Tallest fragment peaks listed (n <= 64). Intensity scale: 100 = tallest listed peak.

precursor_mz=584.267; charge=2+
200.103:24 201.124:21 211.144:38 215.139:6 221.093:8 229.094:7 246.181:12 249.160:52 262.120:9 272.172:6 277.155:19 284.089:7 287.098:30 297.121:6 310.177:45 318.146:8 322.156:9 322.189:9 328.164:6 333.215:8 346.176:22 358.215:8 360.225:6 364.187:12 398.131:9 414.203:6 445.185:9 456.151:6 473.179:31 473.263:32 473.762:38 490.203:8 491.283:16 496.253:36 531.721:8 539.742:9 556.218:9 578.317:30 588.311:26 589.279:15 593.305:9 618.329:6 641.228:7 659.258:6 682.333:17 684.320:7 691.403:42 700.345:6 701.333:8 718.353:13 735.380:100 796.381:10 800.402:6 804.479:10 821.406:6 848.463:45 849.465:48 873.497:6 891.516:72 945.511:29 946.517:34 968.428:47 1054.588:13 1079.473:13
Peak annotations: 200.103 [b2] | 310.177 [y2] | 496.253 [y3] | 539.742 [y7-H2O++] | 682.333 [y4] | 796.381 [y5] | 968.428 [y6] | 1079.473 [y7-NH3]
First choice: AQD[+57.0215]NWWYK
ID confidence: 90%
Runners-up: none found
Monoisotopic mass: 1166.5145 Da
Intensity explained: 16%
Bonds covered: 5 of 7
Taxon: Galleria mellonella
Observed mass: 1166.519 Da
Residues whose order the peaks leave open: A1-Q2, Y7-K8

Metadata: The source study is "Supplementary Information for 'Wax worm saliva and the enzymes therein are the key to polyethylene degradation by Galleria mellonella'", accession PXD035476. Species of origin: Galleria mellonella. Recorded for this sample: material: saliva; time: larva; medium: beeswax. The proteins were cleaved with trypsin. Instrument used: Q Exactive HF.